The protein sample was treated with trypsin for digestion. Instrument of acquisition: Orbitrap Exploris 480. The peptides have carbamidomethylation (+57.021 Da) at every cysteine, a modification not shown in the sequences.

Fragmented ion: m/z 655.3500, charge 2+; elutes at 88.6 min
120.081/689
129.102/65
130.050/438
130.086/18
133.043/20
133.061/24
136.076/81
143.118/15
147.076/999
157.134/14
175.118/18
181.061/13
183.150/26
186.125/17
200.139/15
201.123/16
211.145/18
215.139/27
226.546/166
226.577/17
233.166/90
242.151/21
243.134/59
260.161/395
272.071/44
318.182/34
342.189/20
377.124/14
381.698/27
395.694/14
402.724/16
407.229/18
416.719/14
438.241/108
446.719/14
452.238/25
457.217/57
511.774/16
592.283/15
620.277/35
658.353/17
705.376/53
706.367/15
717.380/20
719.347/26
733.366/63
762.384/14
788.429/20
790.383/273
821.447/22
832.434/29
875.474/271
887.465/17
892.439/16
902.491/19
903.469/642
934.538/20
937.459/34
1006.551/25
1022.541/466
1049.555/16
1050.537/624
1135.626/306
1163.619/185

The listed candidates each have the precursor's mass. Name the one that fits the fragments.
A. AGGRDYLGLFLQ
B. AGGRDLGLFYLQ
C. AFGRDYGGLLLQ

Pick A, AGGRDYLGLFLQ. Looking at matched b and y ions, we get 13 for A, 7 for B and 5 for C.

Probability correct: 99%
Explained peaks: 120.081 -> imm(F), 130.050 -> y1-NH3, 136.076 -> imm(Y), 147.076 -> y1, 242.151 -> y2-H2O, 243.134 -> y2-NH3, 260.161 -> y2, 318.182 -> GLF internal, 342.189 -> b4, 395.694 -> b8 2+, 407.229 -> y3, 452.238 -> b9 2+, 457.217 -> b5, 592.283 -> a6, 620.277 -> b6, 733.366 -> b7, 790.383 -> b8, 875.474 -> a9, 903.469 -> b9, 1022.541 -> a10, 1050.537 -> b10, 1135.626 -> a11, 1163.619 -> b11